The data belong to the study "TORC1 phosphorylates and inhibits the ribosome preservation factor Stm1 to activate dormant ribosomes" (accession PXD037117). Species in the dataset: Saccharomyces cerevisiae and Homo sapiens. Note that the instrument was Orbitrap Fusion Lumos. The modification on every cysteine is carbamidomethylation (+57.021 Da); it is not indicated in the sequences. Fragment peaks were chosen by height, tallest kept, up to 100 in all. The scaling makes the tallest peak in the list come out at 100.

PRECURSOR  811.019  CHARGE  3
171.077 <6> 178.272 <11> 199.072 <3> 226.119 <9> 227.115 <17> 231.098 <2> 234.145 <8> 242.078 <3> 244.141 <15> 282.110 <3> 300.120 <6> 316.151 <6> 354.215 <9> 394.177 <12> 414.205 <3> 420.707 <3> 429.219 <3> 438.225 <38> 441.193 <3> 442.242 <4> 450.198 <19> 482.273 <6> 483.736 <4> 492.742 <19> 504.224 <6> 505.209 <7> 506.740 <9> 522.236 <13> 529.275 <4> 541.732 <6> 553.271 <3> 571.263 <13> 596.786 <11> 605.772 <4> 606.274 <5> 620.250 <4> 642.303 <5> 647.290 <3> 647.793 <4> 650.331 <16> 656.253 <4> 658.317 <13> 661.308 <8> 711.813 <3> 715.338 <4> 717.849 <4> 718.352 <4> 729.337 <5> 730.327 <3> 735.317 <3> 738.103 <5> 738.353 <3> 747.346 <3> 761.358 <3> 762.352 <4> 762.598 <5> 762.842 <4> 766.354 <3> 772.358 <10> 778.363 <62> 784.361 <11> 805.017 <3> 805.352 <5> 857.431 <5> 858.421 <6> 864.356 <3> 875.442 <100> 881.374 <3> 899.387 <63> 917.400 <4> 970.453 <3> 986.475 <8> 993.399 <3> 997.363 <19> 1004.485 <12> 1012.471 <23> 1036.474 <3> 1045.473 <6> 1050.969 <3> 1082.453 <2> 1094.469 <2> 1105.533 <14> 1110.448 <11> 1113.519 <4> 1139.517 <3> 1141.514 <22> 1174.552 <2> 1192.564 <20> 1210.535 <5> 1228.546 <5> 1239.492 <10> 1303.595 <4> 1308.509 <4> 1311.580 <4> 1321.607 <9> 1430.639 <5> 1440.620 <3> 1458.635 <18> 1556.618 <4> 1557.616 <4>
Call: SRPTSEGS[Phospho]DIESTEPQKQCSK
Confidence: high
Modifications: phosphorylation on S8 | Bond coverage: 15 of 20 | Order not shown by the fragments: S1-R2, P3-T4, S8-D9, P15-Q16, S20-K21
Peak assignments:
| m/z | ion |
|---|---|
| 234.145 | y2 |
| 394.177 | y3 |
| 522.236 | y4 |
| 650.331 | y5 |
| 875.442 | y7 |
| 438.225 | y7^2 |
| 1004.485 | y8 |
| 1105.533 | y9 |
| 553.271 | y9^2 |
| 1192.564 | y10 |
| 596.786 | y10^2 |
| 1321.607 | y11 |
| 661.308 | y11^2 |
| 717.849 | y12^2 |
| 1094.469 | y19^2 |
| 244.141 | b2 |
| 442.242 | b4 |
| 529.275 | b5 |
| 658.317 | b6 |
| 715.338 | b7 |
| 997.363 | b9 |
| 1110.448 | b10 |
| 1239.492 | b11 |
| 620.250 | b11^2 |
| 1556.618 | b14 |
| 504.224 | y4-H2O |
| 505.209 | y4-NH3 |
| 761.358 | y6-NH3 |
| 857.431 | y7-H2O |
| 858.421 | y7-NH3 |
| 429.219 | y7-H2O^2 |
| 986.475 | y8-H2O |
| 1174.552 | y10-H2O |
| 1303.595 | y11-H2O |
| 766.354 | y13-H2O^2 |
| 1045.473 | y19-H3PO4^2 |
| 227.115 | b2-NH3 |
| 784.361 | b8-H3PO4 |
| 899.387 | b9-H3PO4 |
| 450.198 | b9-H3PO4^2 |
| 1012.471 | b10-H3PO4 |
| 506.740 | b10-H3PO4^2 |
| 1141.514 | b11-H3PO4 |
| 571.263 | b11-H3PO4^2 |
| 1228.546 | b12-H3PO4 |
| 1308.509 | b12-H2O |
| 1458.635 | b14-H3PO4 |
| 970.453 | b18-H3PO4^2 |
| 1082.453 | a10 |
| 805.017 | prec-H2O^3 |
| 805.352 | prec-NH3^3 |
| 226.119 | int. PQ |
| 231.098 | int. TE |
| 354.215 | int. PQK |
| 482.273 | int. PQKQ |
| 642.303 | int. PQKQC |
| 729.337 | int. PQKQCS |
| 718.352 | y12^2 iso1 |
| 1557.616 | b14 iso1 |